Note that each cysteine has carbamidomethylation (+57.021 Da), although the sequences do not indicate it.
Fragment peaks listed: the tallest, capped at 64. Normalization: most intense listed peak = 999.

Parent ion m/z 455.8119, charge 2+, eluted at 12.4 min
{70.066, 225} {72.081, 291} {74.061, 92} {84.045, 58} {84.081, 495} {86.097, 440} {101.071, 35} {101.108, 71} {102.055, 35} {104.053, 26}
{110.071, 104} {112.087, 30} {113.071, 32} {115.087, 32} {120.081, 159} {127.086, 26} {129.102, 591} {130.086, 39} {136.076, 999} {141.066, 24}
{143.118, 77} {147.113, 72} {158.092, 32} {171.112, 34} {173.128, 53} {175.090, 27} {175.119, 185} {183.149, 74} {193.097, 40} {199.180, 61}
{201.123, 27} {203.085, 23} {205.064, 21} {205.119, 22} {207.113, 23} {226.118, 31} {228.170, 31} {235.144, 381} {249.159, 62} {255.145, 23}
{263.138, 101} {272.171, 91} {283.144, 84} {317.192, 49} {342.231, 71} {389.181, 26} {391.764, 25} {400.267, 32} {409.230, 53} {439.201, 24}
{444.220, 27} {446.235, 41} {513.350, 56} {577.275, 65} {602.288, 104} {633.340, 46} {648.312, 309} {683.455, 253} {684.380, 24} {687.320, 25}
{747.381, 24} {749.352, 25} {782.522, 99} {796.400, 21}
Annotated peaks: {"175.119": "y1 +R", "272.171": "y2 +P", "400.267": "y3 +K", "513.350": "y4 +I", "683.455": "y6 +GL", "342.231": "y6^2", "782.522": "y7 +V", "391.764": "y7^2", "228.170": "b2 +KV", "158.092": "y1-NH3", "255.145": "y2-NH3", "101.108": "a1", "70.066": "Imm-P", "72.081": "Imm-V", "84.081": "Imm-K-NH3", "86.097": "Imm-L/I", "112.087": "Imm-R-NH3"}
Peptide: KVGLIKPR - 99%
Mass error: -3.4 ppm
Bond coverage: 6 of 7
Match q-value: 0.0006
Protein match: Pyruvate flavodoxin/ferredoxin oxidoreductase domain protein (Cthe_2392, A3DI15)
Taxon: Acetivibrio thermocellus
Observed mass: 909.609 Da
Residues the ladder does not order: G3-L4

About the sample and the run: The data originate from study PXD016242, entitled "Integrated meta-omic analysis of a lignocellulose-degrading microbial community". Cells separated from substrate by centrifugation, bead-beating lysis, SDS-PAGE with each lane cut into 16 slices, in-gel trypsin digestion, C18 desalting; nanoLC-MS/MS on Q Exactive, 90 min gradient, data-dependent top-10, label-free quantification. The digestion used trypsin. MS2 spectra: HCD, acquired on Q Exactive.